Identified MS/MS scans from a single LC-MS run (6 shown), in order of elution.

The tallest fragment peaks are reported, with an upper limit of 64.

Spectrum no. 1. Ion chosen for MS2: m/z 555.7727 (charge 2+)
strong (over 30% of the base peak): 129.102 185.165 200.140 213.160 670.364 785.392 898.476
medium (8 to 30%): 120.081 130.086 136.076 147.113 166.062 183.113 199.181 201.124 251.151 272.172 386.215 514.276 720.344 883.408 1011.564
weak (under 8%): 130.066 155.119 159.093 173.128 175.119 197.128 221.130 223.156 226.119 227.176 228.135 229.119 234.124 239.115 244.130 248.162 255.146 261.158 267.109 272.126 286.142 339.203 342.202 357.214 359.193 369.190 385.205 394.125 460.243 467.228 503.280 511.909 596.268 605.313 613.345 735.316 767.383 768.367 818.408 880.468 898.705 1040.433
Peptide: NLYDDIETK (fairly confident, 85%)
Elemental formula: C48H75N11O19 | Calculated monoisotopic mass: 1109.5241 Da | Matched intensity: 19% | Cleavages seen: 5 of 8 | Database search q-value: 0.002
Explained peaks: 129.102: y1-H2O | 130.086: y1-NH3 | 136.076: Y immonium | 147.113: y1 | 200.140: a2 | 228.135: b2 | 248.162: y2 | 359.193: y3-H2O | 605.313: y5 | 720.344: y6 | 883.408: y7

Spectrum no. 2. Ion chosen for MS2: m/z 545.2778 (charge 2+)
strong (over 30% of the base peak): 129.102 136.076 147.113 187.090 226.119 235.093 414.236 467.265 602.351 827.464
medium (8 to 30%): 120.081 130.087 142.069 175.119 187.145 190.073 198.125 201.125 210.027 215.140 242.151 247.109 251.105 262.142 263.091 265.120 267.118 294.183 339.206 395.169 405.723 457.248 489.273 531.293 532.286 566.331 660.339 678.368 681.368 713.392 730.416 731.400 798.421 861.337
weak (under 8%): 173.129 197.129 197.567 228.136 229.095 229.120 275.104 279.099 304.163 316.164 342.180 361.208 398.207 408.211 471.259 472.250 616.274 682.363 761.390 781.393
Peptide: MMPQIQVDK (confident, 99%)
Elemental formula: C46H80N12O14S2 | Calculated monoisotopic mass: 1088.5358 Da | Matched intensity: 46% | Cleavages seen: 7 of 8 | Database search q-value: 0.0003
Explained peaks: 129.102: y1-H2O | 130.087: y1-NH3 | 147.113: y1 | 235.093: a2 | 262.142: y2 | 263.091: b2 | 339.206: PQI internal | 361.208: y3 | 405.723: y7-NH3++ | 414.236: y7++ | 467.265: PQIQ internal | 471.259: y4-H2O | 489.273: y4 | 566.331: PQIQV internal | 602.351: y5 | 713.392: y6-NH3 | 730.416: y6 | 827.464: y7

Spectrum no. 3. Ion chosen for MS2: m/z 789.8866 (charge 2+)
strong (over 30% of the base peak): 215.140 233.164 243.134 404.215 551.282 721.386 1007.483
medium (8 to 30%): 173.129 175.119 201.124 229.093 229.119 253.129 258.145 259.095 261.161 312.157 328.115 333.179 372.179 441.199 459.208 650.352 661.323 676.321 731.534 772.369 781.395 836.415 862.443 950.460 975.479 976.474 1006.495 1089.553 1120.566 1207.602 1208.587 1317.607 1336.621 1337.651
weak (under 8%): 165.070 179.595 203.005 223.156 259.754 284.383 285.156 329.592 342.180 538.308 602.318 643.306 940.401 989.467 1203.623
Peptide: IEESLGNN[Deamidated]AVFAGEK (fairly confident, 95%)
Elemental formula: C68H107N17O26 | Calculated monoisotopic mass: 1577.7573 Da | Matched intensity: 61% | Cleavages seen: 11 of 14 | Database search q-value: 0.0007
Explained peaks: 173.129: SL-CO internal | 201.124: SL internal | 215.140: a2 | 243.134: b2 | 258.145: y2-H2O | 259.095: EE internal | 285.156: LGN internal | 333.179: y3 | 372.179: b3 | 404.215: y4 | 441.199: b4-H2O | 459.208: b4 | 551.282: y5 | 650.352: y6 | 721.386: y7 | 836.415: y8 | 950.460: y9 | 989.467: y10-H2O | 1007.483: y10 | 1120.566: y11 | 1207.602: y12 | 1336.621: y13

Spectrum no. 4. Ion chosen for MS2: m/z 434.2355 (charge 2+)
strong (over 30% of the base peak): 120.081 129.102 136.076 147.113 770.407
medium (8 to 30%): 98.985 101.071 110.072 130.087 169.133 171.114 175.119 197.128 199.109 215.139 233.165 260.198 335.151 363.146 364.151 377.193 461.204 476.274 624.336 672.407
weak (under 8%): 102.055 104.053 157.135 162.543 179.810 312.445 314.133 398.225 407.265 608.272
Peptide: PTDFFIK (confident, 99%)
Elemental formula: C43H62N8O11 | Calculated monoisotopic mass: 866.4538 Da | Matched intensity: 58% | Cleavages seen: 6 of 6 | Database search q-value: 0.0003
Explained peaks: 120.081: F immonium | 129.102: y1-H2O | 130.087: y1-NH3 | 147.113: y1 | 171.114: a2 | 199.109: b2 | 260.198: y2 | 314.133: b3 | 364.151: TDF internal | 377.193: y6-NH3++ | 407.265: y3 | 461.204: b4 | 608.272: b5 | 770.407: y6

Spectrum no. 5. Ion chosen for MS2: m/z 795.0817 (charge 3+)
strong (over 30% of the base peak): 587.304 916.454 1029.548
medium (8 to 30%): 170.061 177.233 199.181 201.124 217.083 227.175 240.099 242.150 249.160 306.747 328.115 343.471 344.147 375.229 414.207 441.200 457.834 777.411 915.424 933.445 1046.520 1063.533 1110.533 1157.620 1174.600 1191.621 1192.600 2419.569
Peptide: QQLIAHN[Deamidated]GSIQYISEIPDDLK (fairly confident, 85%)
Elemental formula: C105H167N27O36 | Calculated monoisotopic mass: 2382.2067 Da | Matched intensity: 76% | Cleavages seen: 6 of 20
Explained peaks: 199.181: LI-CO internal | 201.124: SI internal | 217.083: SE internal | 227.175: LI internal | 240.099: b2-NH3 | 242.150: QL internal | 328.115: PDD internal | 344.147: DDL internal | 375.229: y3 | 441.200: IPDD internal | 587.304: y5 | 916.454: y8 | 933.445: b9-NH3 | 1029.548: y9 | 1046.520: b10-NH3 | 1063.533: b10 | 1110.533: b20-NH3++ | 1174.600: b11-NH3 | 1191.621: b11 | 1192.600: y10

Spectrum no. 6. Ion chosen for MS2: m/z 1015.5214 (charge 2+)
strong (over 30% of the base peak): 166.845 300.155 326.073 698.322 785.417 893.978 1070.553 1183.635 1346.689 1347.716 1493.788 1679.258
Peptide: GDAPPVFYLN[Deamidated]GINFTYLK (fairly confident, 85%)
Elemental formula: C98H140N20O27 | Calculated monoisotopic mass: 2029.0197 Da | Matched intensity: 59% | Cleavages seen: 6 of 17 | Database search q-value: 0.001
Explained peaks: 785.417: y6 | 893.978: y15++ | 1070.553: y9 | 1183.635: y10 | 1346.689: y11 | 1493.788: y12

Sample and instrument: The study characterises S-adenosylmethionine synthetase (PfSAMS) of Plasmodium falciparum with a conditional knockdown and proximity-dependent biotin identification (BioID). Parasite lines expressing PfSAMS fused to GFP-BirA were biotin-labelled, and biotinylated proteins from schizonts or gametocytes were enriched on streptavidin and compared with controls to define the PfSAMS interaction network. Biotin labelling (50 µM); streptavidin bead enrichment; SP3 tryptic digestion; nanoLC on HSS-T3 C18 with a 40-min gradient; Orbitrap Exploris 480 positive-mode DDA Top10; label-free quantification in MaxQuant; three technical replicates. Experimental condition: organism: Plasmodium falciparum; strain: NF54; extract: streptavidin pull-down of biotinylated proteins; method: nanoLC-MS/MS Orbitrap Exploris 480 DDA positive mode. Protein cleavage by trypsin. Frag. method: HCD.